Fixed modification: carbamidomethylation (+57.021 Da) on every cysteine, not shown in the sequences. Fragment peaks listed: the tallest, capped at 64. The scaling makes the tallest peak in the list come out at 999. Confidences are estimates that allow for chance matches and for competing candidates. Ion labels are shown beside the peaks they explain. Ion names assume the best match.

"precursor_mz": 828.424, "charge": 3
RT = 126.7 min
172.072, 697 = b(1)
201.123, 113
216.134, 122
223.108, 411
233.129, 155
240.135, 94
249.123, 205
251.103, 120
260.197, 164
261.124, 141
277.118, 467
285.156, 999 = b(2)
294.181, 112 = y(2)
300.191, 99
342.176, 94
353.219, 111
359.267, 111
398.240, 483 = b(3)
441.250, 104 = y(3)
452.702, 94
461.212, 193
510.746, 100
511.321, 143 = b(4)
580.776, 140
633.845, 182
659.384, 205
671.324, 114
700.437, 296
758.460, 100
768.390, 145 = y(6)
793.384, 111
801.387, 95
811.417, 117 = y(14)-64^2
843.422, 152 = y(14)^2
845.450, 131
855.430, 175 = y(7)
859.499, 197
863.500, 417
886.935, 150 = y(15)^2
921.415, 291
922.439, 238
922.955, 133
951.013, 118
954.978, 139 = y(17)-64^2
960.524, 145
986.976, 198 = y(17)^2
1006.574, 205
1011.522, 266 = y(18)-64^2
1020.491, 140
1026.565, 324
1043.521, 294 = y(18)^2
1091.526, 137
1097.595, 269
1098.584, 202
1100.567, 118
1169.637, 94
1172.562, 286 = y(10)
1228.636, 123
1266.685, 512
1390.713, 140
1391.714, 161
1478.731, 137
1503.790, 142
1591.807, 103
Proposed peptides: {"[+43.0058]-QLIIEASPM[+15.9949]RLPGYSPETFFK": "good"}
Modified residues: carbamylation on the N-terminus and oxidation on M9 | Elemental formula: C114H175N27O33S | Bond coverage: 11 of 20 | Residues the ladder does not order: E5-A6, P8-L11, P12-Y14, P16-T18, F20-K21

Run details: Sample species: Nematostella vectensis. Digestion of the proteins employed trypsin. Instrument and fragmentation method: Q Exactive, HCD.